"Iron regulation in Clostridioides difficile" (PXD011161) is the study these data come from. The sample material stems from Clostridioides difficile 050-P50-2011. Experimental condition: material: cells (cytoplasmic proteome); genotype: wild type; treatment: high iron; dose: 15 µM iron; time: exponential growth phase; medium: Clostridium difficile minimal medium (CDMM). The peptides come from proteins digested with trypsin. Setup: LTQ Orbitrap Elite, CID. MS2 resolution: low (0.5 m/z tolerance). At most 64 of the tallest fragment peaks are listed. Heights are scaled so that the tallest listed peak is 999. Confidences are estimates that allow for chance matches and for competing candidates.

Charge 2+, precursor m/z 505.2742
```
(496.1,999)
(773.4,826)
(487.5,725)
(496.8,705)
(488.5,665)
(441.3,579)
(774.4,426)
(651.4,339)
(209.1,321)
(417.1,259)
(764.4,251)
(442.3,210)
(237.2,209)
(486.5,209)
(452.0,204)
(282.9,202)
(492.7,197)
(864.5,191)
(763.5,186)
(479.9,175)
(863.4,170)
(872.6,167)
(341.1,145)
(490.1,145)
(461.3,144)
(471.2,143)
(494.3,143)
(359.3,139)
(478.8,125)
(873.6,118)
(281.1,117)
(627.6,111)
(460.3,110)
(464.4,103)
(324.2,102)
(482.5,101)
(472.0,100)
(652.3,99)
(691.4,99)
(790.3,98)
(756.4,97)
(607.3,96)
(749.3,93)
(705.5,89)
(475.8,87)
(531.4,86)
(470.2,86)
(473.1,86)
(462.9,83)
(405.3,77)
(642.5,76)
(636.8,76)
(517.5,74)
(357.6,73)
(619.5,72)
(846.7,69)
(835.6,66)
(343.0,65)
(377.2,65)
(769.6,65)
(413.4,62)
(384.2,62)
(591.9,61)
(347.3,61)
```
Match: HVNQGDLVK - confident
Mods: none
Chemical formula: C43H72N14O14
Monoisotopic mass: 1008.5352 Da
Precursor error: -1.4 ppm
Share of listed intensity explained: 37%
Explained peaks:
496.1: prec-H2O++
773.4: y7+
774.4: y7+ isotope
651.4: b6+
209.1: a2+
764.4: b7+
237.2: b2+
863.4: b8+
872.6: y8+
461.3: b4-H2O+
359.3: y3+
873.6: y8+ isotope
652.3: b6+ isotope
756.4: y7-NH3+
531.4: y5+
835.6: a8+